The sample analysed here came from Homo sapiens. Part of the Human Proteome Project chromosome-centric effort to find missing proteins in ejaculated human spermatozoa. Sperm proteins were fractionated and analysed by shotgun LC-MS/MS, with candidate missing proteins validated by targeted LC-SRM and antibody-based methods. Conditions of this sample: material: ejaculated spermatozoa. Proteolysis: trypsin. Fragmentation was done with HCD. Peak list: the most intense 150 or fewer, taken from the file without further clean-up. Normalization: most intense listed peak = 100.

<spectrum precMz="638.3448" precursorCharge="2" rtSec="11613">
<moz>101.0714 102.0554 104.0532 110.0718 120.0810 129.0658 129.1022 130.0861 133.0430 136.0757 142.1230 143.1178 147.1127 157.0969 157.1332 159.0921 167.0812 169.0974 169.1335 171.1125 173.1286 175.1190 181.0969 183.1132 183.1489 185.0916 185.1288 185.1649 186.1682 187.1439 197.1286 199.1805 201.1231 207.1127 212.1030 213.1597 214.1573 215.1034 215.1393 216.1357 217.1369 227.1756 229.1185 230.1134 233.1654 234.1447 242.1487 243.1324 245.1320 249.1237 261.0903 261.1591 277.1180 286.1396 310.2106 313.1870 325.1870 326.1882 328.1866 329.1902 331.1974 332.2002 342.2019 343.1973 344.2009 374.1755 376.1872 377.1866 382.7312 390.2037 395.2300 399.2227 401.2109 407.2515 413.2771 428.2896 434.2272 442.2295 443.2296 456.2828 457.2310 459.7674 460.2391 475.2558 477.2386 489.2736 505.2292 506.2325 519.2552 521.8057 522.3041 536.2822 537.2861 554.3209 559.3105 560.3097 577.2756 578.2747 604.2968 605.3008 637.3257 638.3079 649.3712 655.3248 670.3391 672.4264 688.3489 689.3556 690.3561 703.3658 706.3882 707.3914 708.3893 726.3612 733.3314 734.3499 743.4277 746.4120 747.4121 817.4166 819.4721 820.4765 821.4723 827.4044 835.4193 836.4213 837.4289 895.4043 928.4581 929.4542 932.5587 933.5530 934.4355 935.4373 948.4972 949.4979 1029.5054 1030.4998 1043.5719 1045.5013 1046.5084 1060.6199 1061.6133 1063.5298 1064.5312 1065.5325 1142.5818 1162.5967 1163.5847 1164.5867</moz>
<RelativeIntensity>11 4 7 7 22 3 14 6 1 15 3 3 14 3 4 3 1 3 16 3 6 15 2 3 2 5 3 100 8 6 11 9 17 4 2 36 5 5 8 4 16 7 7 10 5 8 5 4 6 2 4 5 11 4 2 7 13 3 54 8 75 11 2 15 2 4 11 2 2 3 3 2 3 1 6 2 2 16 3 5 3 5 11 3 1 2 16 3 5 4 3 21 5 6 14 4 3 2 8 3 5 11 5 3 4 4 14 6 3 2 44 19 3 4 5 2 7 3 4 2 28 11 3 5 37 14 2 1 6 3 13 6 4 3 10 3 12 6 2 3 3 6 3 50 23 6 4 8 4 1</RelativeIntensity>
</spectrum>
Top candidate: IVDIFEVEPSK - 0.99
Chemical formula: C59H94N12O19
Calculated mass: 1274.6758 Da
Error: -0.6 ppm
Share of listed intensity explained: 54%
Bonds covered: 10 of 10
From protein: Hydrocephalus-inducing protein homolog (HYDIN, Q4G0P3)
Organism: Homo sapiens
What each peak is: E immonium (102.0554), F immonium (120.0810), y1-H2O (129.1022), y1-NH3 (130.0861), y1 (147.1127), int(PS-CO) (157.0969), int(PS-H2O) (167.0812), int(PS) (185.0916), a2 (185.1649), a2 13C (186.1682), int(DI-CO) (201.1231), b2 (213.1597), int(VD) (215.1034), y2-H2O (216.1357), int(DI) (229.1185), int(IF-CO) (233.1654), y2 (234.1447), int(FE-CO) (249.1237), int(IF) (261.1591), int(FE) (277.1180), y3-H2O (313.1870), b3 (328.1866), b3 13C (329.1902), y3 (331.1974), y3 13C (332.2002), int(DIF) (376.1872), int(DIF) 13C (377.1866), int(IFE) (390.2037), y4-H2O (442.2295), y4-H2O 13C (443.2296), y4 (460.2391), int(VDIF) (475.2558), int(IFEV) (489.2736), int(DIFE) (505.2292), int(DIFE) 13C (506.2325), y5 (559.3105), y5 13C (560.3097), y6-H2O (670.3391), y6 (688.3489), y6 13C (689.3556), y6 13C2 (690.3561), y7 (835.4193), y7 13C (836.4213), y7 13C2 (837.4289), y8 (948.4972), y8 13C (949.4979), y9 (1063.5298), y9 13C (1064.5312), y9 13C2 (1065.5325), y10 (1162.5967)